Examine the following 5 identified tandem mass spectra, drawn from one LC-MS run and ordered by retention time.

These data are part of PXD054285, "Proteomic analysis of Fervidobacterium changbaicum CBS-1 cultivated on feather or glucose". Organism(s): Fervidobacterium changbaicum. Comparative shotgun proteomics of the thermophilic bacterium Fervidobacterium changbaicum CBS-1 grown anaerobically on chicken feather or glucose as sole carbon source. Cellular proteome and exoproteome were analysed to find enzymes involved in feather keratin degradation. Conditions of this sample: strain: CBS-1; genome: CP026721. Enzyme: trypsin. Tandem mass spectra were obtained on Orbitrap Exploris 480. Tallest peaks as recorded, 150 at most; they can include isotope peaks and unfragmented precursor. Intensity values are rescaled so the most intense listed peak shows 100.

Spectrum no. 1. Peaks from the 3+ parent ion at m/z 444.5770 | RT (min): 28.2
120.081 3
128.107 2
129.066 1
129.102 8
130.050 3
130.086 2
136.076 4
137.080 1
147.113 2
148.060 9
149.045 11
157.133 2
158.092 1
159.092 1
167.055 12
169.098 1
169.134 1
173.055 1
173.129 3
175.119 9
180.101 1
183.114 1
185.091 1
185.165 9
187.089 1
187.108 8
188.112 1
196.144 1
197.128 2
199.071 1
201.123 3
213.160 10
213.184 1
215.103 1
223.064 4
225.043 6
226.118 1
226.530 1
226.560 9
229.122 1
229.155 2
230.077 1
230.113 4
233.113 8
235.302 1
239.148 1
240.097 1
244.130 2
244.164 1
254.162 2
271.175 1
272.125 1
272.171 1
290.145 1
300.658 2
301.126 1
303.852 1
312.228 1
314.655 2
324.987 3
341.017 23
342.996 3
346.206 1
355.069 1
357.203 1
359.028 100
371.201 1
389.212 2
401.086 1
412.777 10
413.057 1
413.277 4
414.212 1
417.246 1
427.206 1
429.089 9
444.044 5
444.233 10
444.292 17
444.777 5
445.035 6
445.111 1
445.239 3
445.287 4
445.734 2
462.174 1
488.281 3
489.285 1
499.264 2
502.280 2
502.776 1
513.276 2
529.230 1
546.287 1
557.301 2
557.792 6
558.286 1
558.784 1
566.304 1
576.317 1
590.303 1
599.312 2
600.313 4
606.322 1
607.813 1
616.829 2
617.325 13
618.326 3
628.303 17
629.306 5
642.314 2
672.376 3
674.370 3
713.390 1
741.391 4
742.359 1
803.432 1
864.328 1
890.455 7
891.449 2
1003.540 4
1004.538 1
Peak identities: y1 = 175.119, y3 = 417.246, y4 = 546.287, y6 = 803.432, y7 = 890.455, y8 = 1003.540, y8^2+ = 502.280, y9^2+ = 566.304, y10^2+ = 616.829, b2 = 201.123, y1-NH3 = 158.092, y9-H2O^2+ = 557.301, y9-NH3^2+ = 557.792, b2-H2O = 183.114, a2 = 173.129, y8 M+1 = 1004.538
Peptide call: VTQLSEKELER - probable, 90%
Modifications: none | Observed mass: 1330.709 Da | Order taken from the database: E6-K7, L9-E10

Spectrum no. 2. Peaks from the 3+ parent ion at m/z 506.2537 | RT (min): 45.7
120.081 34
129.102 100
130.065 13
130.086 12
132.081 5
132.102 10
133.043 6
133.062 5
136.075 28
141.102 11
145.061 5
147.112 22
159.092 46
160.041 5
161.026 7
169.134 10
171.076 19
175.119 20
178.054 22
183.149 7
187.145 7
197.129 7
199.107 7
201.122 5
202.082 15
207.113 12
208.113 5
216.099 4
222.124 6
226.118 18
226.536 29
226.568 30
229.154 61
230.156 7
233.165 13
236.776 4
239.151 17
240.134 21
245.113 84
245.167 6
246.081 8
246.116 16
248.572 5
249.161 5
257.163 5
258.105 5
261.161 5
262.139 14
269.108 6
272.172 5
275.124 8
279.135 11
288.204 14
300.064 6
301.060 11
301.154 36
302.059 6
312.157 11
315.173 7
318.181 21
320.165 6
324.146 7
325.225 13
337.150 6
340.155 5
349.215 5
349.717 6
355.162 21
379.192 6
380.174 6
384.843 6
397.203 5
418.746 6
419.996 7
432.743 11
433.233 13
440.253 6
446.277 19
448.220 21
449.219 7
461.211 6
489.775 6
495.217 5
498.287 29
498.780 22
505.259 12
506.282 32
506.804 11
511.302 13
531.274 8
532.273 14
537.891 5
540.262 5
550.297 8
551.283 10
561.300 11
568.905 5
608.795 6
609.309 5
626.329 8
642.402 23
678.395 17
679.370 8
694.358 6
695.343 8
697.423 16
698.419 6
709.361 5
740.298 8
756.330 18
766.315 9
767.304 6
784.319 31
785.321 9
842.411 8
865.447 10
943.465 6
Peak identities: y1 = 147.112, y2 = 262.139, y3 = 448.220, y4 = 561.300, b3 = 397.203, b3^2+ = 199.107, b5^2+ = 320.165, y1-H2O = 129.102, y1-NH3 = 130.086, y2-NH3 = 245.113, y3-NH3^2+ = 216.099, b3-H2O = 379.192, b3-NH3 = 380.174, Imm-W = 159.092, y2-NH3 M+1 = 246.116, y3 M+1 = 449.219
Peptide call: KMHLEDTTLWDK - secure, 99%
Modifications: none | Observed mass: 1515.739 Da | Order taken from the database: K1-H3, L4-E5, D6-T8

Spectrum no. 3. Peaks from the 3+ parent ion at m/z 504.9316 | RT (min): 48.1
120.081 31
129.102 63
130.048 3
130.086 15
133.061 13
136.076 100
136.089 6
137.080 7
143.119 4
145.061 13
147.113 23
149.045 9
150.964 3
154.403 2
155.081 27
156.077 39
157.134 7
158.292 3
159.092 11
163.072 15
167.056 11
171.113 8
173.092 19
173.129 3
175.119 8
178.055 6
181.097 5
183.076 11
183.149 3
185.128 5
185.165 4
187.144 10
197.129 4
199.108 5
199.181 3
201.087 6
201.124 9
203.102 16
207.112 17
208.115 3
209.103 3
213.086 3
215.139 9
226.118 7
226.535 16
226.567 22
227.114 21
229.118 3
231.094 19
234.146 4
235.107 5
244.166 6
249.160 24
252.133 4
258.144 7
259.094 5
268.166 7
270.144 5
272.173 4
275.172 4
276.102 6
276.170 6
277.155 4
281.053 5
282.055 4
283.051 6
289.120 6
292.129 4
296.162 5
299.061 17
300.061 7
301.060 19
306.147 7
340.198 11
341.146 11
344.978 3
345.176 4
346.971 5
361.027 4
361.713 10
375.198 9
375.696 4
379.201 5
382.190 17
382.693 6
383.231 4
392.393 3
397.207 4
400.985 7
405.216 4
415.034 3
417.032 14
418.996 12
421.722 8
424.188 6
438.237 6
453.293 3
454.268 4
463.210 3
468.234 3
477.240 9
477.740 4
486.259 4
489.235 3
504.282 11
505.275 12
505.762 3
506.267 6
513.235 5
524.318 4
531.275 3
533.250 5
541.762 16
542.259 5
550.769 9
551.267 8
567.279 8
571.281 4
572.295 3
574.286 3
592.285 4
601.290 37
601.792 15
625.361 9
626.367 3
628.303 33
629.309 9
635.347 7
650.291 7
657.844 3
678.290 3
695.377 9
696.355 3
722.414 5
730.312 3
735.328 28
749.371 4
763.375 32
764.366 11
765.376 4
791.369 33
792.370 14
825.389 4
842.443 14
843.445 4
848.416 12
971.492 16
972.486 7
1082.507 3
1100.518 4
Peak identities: y1 = 156.077, y2 = 227.114, y3 = 340.198, y5 = 524.318, y6 = 625.361, y7 = 722.414, y7^2+ = 361.713, b2 = 185.128, b5 = 571.281, b6 = 628.303, b7 = 791.369, y2-H2O = 209.103, b6-NH3^2+ = 306.147, a2 = 157.134, a7 = 763.375, internal-PTA-H2O = 252.133, internal-PTA = 270.144, internal-PTAI = 383.231, Imm-Y = 136.076, Imm-Y M+1 = 137.080, y6 M+1 = 626.367, b6 M+1 = 629.309, b7 M+1 = 792.370
Peptide call: IARDDGYPTAIIAH - secure, 99%
Modifications: none | Observed mass: 1511.773 Da | Order taken from the database: I1-A2, R3-D5, A10-I11

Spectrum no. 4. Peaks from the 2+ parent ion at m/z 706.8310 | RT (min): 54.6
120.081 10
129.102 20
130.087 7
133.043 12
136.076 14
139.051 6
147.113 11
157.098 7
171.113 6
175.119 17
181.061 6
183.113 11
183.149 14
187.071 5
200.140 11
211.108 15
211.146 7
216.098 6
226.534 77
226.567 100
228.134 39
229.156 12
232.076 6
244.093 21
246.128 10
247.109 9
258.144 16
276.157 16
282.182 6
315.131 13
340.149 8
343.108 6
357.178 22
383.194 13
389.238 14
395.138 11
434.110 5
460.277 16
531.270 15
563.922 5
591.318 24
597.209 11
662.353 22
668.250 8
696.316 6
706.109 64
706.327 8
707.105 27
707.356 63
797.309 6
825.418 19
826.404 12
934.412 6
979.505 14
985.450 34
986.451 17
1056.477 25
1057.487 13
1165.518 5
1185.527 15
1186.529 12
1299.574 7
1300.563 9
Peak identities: y1 = 147.113, y2 = 276.157, y3 = 389.238, y4 = 460.277, y5 = 591.318, y6 = 662.353, y7 = 825.418, y8 = 985.450, y9 = 1056.477, y10 = 1185.527, y11 = 1299.574, b2 = 228.134, b3 = 357.178, y1-H2O = 129.102, y1-NH3 = 130.087, y2-H2O = 258.144, b2-NH3 = 211.108, b3-NH3 = 340.149, a2 = 200.140, internal-NEA = 315.131, internal-AC(+57.02)Y = 395.138, Imm-C(cam) = 133.043, Imm-Y = 136.076, y8 M+1 = 986.451, y9 M+1 = 1057.487, y10 M+1 = 1186.529
Peptide call: INEAC(+57.02)YAMAIEK - secure, 99%
Modifications: carbamidomethylation on C5 | Observed mass: 1411.647 Da | Order taken from the database: none

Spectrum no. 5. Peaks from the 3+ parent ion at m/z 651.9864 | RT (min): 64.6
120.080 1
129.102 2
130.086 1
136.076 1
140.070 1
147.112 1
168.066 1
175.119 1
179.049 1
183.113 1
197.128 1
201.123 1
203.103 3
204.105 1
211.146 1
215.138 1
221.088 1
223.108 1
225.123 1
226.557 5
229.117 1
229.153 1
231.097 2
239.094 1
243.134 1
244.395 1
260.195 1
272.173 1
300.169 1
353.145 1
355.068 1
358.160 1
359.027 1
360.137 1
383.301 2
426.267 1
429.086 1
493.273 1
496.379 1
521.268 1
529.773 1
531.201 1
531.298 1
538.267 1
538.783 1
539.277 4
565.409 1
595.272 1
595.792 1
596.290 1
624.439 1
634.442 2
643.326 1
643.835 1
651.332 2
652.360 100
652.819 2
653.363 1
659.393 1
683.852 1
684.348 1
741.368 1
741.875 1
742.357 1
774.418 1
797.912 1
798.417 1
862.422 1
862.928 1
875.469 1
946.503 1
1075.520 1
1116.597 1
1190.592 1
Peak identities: y1 = 147.112, y2 = 260.195, y9 = 1116.597, y11^2+ = 683.852, y12^2+ = 741.368, y13^2+ = 797.912, y14^2+ = 862.422, b2 = 231.097, b3 = 360.137, y1-H2O = 129.102, y1-NH3 = 130.086, a2 = 203.103, internal-EID = 358.160, Imm-F = 120.080, Imm-Y = 136.076, a2 M+1 = 204.105, y11^2+ M+1 = 684.348, y12^2+ M+1 = 741.875, y13^2+ M+1 = 798.417, y14^2+ M+1 = 862.928
Peptide call: TEEIDSYSEKVHEFLK - probable, 90%
Modifications: none | Observed mass: 1952.937 Da | Order taken from the database: T1-E2, S6-Y7, S8-F14